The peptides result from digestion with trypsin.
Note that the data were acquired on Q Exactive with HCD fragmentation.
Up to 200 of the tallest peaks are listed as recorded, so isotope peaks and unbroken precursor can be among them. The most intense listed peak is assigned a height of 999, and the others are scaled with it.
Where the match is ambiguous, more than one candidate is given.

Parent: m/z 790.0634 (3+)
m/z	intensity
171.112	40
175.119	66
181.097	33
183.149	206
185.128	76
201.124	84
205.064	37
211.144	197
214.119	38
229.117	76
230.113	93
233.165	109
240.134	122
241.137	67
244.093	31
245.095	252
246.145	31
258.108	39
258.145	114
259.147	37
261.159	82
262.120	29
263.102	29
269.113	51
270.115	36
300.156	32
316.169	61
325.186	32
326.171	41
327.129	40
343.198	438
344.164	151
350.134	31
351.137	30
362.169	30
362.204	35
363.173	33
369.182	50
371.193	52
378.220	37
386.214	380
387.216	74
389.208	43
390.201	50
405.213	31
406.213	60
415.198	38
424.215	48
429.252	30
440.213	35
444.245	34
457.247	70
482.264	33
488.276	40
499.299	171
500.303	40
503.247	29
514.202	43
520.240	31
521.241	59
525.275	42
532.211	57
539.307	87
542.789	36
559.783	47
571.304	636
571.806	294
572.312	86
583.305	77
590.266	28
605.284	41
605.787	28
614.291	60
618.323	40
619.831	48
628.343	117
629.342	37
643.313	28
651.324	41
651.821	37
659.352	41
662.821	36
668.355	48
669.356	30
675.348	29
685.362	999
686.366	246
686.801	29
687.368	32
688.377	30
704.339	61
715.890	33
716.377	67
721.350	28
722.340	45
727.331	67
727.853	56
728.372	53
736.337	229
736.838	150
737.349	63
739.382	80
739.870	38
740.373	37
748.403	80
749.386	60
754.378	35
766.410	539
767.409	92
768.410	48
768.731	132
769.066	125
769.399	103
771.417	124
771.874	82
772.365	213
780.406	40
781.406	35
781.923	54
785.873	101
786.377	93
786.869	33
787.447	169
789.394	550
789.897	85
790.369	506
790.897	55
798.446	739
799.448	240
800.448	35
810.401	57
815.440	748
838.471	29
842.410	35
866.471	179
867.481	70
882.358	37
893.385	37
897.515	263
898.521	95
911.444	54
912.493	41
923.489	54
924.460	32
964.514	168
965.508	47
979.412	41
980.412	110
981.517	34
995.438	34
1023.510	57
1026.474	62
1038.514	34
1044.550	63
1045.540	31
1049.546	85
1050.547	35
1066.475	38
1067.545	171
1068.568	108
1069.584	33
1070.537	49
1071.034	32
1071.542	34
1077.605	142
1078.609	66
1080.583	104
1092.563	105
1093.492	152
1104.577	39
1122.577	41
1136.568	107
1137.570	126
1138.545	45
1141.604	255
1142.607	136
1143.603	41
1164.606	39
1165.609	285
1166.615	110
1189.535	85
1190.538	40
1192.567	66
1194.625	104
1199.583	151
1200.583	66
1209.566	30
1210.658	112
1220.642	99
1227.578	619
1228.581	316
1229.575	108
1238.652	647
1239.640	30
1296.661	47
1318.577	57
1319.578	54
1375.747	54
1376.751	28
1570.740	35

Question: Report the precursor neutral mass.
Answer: From (m/z − 1.00728) × 3 we get 2367.168 Da.

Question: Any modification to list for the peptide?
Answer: Reportable modification: yes; carbamidomethylation on C12 and oxidation on M14.

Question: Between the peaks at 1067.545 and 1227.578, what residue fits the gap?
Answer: The peaks are 160.033 apart, matching cysteine (C) with carbamidomethylation with residue mass 160.031.

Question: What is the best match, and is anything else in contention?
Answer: VEGERPVVGGSC[+57.0215]PM[+15.9949]VIGELPGGR
Chance of being right: 99%

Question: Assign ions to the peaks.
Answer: 175.119: y1 | 386.214: y4 | 499.299: y5 | 628.343: y6 | 685.362: y7 | 798.446: y8 | 897.515: y9 | 1044.550: y10 | 1141.604: y11 | 571.304: y11^2 | 651.324: y12^2 | 1070.537: y21^2 | 229.117: b2 | 866.471: b8 | 923.489: b9 | 1067.545: b11 | 1227.578: b12 | 614.291: b12^2 | 662.821: b13^2 | 736.337: b14^2 | 1570.740: b15 | 785.873: b15^2 | 842.410: b16^2 | 1077.605: y11-CH4SO | 539.307: y11-CH4SO^2 | 749.386: b7-H2O | 1049.546: b11-H2O | 525.275: b11-H2O^2 | 1209.566: b12-H2O | 605.284: b12-H2O^2 | 727.331: b14-H2O^2 | 201.124: a2 | 258.145: a3 | 1199.583: a12 | 768.731: p-CH4SO^3 | 171.112: internal-IG | 183.149: internal-LP-CO | 211.144: internal-LP | 214.119: internal-VGG | 245.095: internal-PM[+15.9949] | 300.156: internal-IGE | 325.186: internal-LPGG | 344.164: internal-PM[+15.9949]V | 457.247: internal-PM[+15.9949]VI | 643.313: internal-PM[+15.9949]VIGE | 259.147: a3+i | 387.216: y4+i | 500.303: y5+i | 571.806: y11^2+i | 572.312: y11^2+2i | 605.787: b12-H2O^2+i | 629.342: y6+i | 651.821: y12^2+i | 686.366: y7+i | 687.368: y7+2i | 736.838: b14^2+i | 769.066: p-CH4SO^3+i | 769.399: p-CH4SO^3+2i | 786.377: b15^2+i | 799.448: y8+i | 800.448: y8+2i | 867.481: b8+i | 898.521: y9+i | 1050.547: b11-H2O+i | 1071.034: y21^2+i | 1071.542: y21^2+2i | 1078.609: y11-CH4SO+i | 1142.607: y11+i | 1143.603: y11+2i | 1200.583: a12+i | 1228.581: b12+i | 1229.575: b12+2i
Likely interfering peptide: RLPEGYVPPAGTPLN, charge 2, m/z 790.93; its peaks: 246.145: y2 | 343.198: y3 | 444.245: y4 | 669.356: y7 | 716.377: b6 | 766.410: y8 | 815.440: b7 | 912.493: b8 | 1080.583: b10 | 1238.652: b12